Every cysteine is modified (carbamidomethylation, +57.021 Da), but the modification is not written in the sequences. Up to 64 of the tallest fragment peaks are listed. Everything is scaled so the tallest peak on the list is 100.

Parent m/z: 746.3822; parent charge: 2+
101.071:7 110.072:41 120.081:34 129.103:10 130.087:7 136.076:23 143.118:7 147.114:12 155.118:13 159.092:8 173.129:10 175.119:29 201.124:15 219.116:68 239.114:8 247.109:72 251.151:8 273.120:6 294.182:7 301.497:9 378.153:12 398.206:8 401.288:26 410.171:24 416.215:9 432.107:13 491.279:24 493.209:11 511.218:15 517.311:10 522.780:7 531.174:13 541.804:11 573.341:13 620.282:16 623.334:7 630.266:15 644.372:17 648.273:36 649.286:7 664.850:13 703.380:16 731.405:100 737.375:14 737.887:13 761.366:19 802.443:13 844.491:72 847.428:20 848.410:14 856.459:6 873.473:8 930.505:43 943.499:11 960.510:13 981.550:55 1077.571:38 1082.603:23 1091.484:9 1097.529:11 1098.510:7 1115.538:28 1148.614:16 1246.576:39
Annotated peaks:
175.119 y1+
401.288 y3+
573.341 y5+
644.372 y6+
731.405 y7+
844.491 y8+
981.550 y9+
491.279 y9++
1082.603 y10+
541.804 y10++
623.334 y11++
247.109 b2+
410.171 b3+
511.218 b4+
648.273 b5+
761.366 b6+
1091.484 b10+
493.209 b4-H2O+
630.266 b5-H2O+
219.116 a2+
620.282 a5+
737.375 p-H2O++
173.129 int LS-CO
201.124 int LS
239.114 int TH
251.151 int HL
110.072 immonium H
136.076 immonium Y
First choice: [Delta:H(2)C(2)]-YGYTHLSAGDLLR (0.75)
Observed mass: 1490.750 Da

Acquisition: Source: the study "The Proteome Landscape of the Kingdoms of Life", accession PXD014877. The sample: organism: Gallus gallus; fraction: high-pH fraction 7. Enzymatic digestion was performed using trypsin. Tandem mass spectra were obtained on Q Exactive by means of HCD fragmentation.